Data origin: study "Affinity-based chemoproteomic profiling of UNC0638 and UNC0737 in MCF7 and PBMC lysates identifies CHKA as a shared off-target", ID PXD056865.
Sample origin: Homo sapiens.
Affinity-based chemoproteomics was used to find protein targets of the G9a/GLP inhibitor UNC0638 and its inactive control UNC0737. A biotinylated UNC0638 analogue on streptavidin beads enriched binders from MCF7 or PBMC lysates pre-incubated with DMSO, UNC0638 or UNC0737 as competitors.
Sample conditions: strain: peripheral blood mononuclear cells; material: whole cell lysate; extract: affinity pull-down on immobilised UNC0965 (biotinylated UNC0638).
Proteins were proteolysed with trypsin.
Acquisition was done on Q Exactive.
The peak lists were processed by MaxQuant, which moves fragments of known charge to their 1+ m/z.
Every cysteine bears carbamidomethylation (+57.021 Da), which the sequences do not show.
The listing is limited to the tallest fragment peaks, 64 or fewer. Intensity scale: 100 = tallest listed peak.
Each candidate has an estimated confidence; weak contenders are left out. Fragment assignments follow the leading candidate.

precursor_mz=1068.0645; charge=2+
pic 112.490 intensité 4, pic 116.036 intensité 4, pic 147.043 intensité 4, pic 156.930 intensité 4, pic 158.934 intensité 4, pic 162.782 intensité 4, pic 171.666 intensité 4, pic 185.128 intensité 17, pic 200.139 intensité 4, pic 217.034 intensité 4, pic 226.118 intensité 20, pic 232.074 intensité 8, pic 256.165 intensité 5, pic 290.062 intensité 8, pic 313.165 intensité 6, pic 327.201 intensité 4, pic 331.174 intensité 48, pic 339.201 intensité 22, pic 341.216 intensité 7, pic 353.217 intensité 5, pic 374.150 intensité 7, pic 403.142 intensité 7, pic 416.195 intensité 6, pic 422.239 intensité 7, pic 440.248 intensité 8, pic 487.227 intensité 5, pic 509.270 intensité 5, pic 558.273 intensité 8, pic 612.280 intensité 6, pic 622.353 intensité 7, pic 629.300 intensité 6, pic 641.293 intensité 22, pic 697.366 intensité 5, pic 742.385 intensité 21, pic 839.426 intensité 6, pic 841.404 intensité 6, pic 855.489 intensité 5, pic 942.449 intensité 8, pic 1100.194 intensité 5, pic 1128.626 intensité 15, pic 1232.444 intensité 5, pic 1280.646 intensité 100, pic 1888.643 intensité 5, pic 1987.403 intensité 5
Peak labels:
y4 641.293
y6 841.404
y7 942.449
y10 1280.646
y11++ 697.366
b2 185.128
b3 256.165
b4 416.195
b6 629.300
b7 742.385
b8 855.489
y2-H2O 331.174
b6-NH3 612.280
int. PQ 226.118
int. AC 232.074
int. VNL 327.201
int. IPQ 339.201
int. NLI 341.216
int. CVN 374.150
int. PQIT 440.248
int. CVNL 487.227
Putative peptide: LAACVNLIPQITSIYEW(+15.99)K
Reliability: favoured, 70%
Alternative assignments: nothing close
Precursor neutral mass: 2134.114 Da